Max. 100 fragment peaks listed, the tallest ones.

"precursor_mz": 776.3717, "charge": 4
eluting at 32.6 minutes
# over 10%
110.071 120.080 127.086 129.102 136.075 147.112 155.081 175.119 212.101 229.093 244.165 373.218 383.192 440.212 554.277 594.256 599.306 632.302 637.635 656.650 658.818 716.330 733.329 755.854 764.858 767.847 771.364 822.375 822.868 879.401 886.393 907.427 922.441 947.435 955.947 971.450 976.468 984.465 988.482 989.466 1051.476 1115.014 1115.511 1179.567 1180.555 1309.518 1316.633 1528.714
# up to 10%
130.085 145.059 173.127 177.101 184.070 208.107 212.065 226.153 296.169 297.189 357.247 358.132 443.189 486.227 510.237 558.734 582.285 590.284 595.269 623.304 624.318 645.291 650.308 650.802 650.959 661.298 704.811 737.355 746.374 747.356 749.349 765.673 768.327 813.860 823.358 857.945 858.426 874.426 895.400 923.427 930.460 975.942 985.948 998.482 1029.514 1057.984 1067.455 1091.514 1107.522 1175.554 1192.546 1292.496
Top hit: NNEKIFQGGFGPGLDPDHKEGQNSYPTR
Confidence in the match: 0.99
Alternatives: n/a
Formula: C135H200N40O45
Mass error: -0.5 ppm
Bonds covered: 21 of 27
Stretches of unproven order: G13-L14, G21-Q22, S24-Y25, P26-T27
Annotation: y1+ at 175.119 | y3+ at 373.218 | y5+ at 623.304 | y6+ at 737.355 | y8+ at 922.441 | y9+ at 1051.476 | y10+ at 1179.567 | y10++ at 590.284 | y11+ at 1316.633 | y11++ at 658.818 | y12++ at 716.330 | y13+ at 1528.714 | y13++ at 764.858 | y13+++ at 510.237 | y14++ at 822.375 | y16++ at 907.427 | y17++ at 955.947 | y17+++ at 637.635 | y18++ at 984.465 | y18+++ at 656.650 | y19++ at 1057.984 | y21++ at 1115.014 | b2+ at 229.093 | b3+ at 358.132 | b4+ at 486.227 | b5+ at 599.306 | b6+ at 746.374 | b7+ at 874.426 | b9+ at 988.482 | y11-NH3++ at 650.308 | y13-H2O++ at 755.854 | y14-NH3++ at 813.860 | y17-NH3++ at 947.435 | y18-NH3++ at 975.942 | b2-NH3+ at 212.065 | b5-NH3+ at 582.285 | b9-NH3+ at 971.450 | b11-NH3+ at 1175.554 | int. GP-CO at 127.086 | int. GP at 155.081 | int. GPG at 212.101 | int. PGLD at 383.192 | int. PGLDPD at 595.269 | imm(H) at 110.071 | imm(F) at 120.080 | imm(Y) at 136.075 | y21++ isotope at 1115.511

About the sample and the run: Digest: trypsin. The fragmentation method was HCD, and the measurements were made on Orbitrap Exploris 480.